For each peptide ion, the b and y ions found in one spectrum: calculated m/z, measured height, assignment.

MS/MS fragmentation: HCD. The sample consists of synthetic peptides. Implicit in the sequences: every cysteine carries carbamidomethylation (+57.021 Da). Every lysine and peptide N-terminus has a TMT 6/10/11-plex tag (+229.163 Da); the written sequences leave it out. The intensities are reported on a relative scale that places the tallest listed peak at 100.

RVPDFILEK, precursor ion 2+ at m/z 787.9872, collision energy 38
-----
- (349.2133,4) "b4(2+)"
- (376.2757,60) "y1"
- (386.2713,72) "b1"
- (422.7476,2) "b5(2+)"
- (479.2896,3) "b6(2+)"
- (485.3397,18) "b2"
- (505.3183,26) "y2"
- (535.8316,2) "b7(2+)"
- (582.3925,1) "b3"
- (600.3529,1) "b8(2+)"
- (618.4024,27) "y3"
- (697.4194,100) "b4"
- (731.4865,9) "y4"
- (844.4879,7) "b5"
- (878.5549,52) "y5"
- (957.5719,5) "b6"
- (993.5818,4) "y6"
- (1070.6560,3) "b7"
- (1090.6345,29) "y7"
- (1189.7030,10) "y8"
- (1199.6986,13) "b8"
-----

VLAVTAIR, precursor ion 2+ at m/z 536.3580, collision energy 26
-----
- (175.1190,100) "y1"
- (329.2386,52) "b1"
- (442.3227,22) "b2"
- (513.3598,16) "b3"
- (559.3562,11) "y5"
- (612.4282,32) "b4"
- (630.3933,29) "y6"
- (713.4759,22) "b5"
- (743.4774,70) "y7"
- (784.5130,60) "b6"
- (897.5970,63) "b7"
-----

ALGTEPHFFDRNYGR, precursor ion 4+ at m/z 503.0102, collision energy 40
-----
- (175.1190,29) "y1"
- (232.1404,10) "y2"
- (301.2073,64) "b1"
- (333.1775,34) "y5(2+)"
- (390.6910,4) "y6(2+)"
- (395.2037,10) "y3"
- (404.5284,28) "y9(3+)"
- (414.2914,44) "b2"
- (436.8793,3) "y10(3+)"
- (464.2252,29) "y7(2+)"
- (468.2610,4) "b7(2+)"
- (471.3128,76) "b3"
- (509.2467,23) "y4"
- (537.7594,100) "y8(2+)"
- (572.3605,58) "b4"
- (606.2889,60) "y9(2+)"
- (654.8152,40) "y10(2+)"
- (665.3478,9) "y5"
- (701.4031,48) "b5"
- (798.3711,4) "y13(2+)"
- (798.4559,3) "b6"
- (927.4431,1) "y7"
- (1074.5116,3) "y8"
-----

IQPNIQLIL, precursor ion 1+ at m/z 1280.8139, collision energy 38
-----
- (343.2543,69) "b1"
- (471.3128,100) "b2"
- (568.3656,3) "b3"
- (682.4086,40) "b4"
- (795.4926,18) "b5"
- (923.5512,26) "b6"
- (1036.6353,8) "b7"
- (1149.7194,1) "b8"
-----

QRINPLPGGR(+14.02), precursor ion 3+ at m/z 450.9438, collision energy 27
-----
- (189.1346,9) "y1"
- (200.6188,7) "y4(2+)"
- (257.6686,8) "b2(2+)"
- (303.1775,4) "y3"
- (305.6872,6) "y6(2+)"
- (371.2321,18) "b4(2+)"
- (400.2303,100) "y4"
- (419.7585,11) "b5(2+)"
- (476.3005,55) "b6(2+)"
- (497.3012,7) "y9(2+)"
- (513.3143,3) "y5"
- (553.3376,7) "b8(2+)"
- (581.8483,23) "b9(2+)"
- (610.3671,19) "y6"
- (837.4941,3) "y8"
-----

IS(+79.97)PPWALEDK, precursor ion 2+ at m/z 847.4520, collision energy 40
-----
- (343.2543,40) "b1"
- (376.2757,100) "y1"
- (491.3027,25) "y2"
- (510.2526,6) "b2"
- (544.3029,3) "y7(2+)"
- (592.8293,12) "y8(2+)"
- (620.3453,22) "y3"
- (733.4293,21) "y4"
- (804.4664,22) "y5"
- (890.4375,1) "b5"
- (990.5458,8) "y6"
- (1087.5985,22) "y7"
- (1184.6512,32) "y8"
-----

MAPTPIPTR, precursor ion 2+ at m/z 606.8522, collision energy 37
-----
- (175.1190,83) "y1"
- (361.2107,100) "b1"
- (373.2194,29) "y3"
- (432.2478,99) "b2"
- (583.3562,27) "y5"
- (630.3483,70) "b4"
- (781.4567,82) "y7"
- (840.4851,53) "b6"
- (852.4938,75) "y8"
-----

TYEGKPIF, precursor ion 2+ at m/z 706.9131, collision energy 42
-----
- (279.1703,9) "y2"
- (331.2179,100) "b1"
- (376.2231,17) "y3"
- (494.2812,49) "b2"
- (519.3052,65) "b5(2+)"
- (567.8316,19) "b6(2+)"
- (623.3238,72) "b3"
- (680.3453,51) "b4"
- (733.4810,11) "y4"
- (790.5024,28) "y5"
- (919.5450,11) "y6"
- (1082.6084,13) "y7"
-----

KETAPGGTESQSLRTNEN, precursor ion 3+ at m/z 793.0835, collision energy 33
-----
- (133.0608,4) "y1"
- (262.1034,2) "y2"
- (294.2177,5) "b1(2+)"
- (358.7390,24) "b2(2+)"
- (376.1463,2) "y3"
- (409.2628,43) "b3(2+)"
- (444.7814,100) "b4(2+)"
- (477.1940,2) "y4"
- (493.3078,11) "b5(2+)"
- (521.8185,15) "b6(2+)"
- (550.3292,14) "b7(2+)"
- (587.4281,2) "b1"
- (600.8531,20) "b8(2+)"
- (633.2951,7) "y5"
- (665.3744,38) "b9(2+)"
- (708.8904,14) "b10(2+)"
- (716.4707,3) "b2"
- (745.3475,35) "y14(2+)"
- (746.3792,10) "y6"
- (772.9197,17) "b11(2+)"
- (780.8661,3) "y15(2+)"
- (816.4357,13) "b12(2+)"
- (817.5184,9) "b3"
- (833.4112,13) "y7"
- (872.9777,6) "b13(2+)"
- (888.5555,27) "b4"
- (951.0283,2) "b14(2+)"
- (961.4697,5) "y8"
- (1042.6298,1) "b6"
- (1048.5018,15) "y9"
- (1058.5736,2) "b16(2+)"
- (1099.6511,1) "b7"
- (1123.0948,3) "b17(2+)"
- (1177.5443,5) "y10"
- (1278.5920,3) "y11"
- (1335.6135,3) "y12"
- (1392.6350,4) "y13"
- (1489.6877,11) "y14"
-----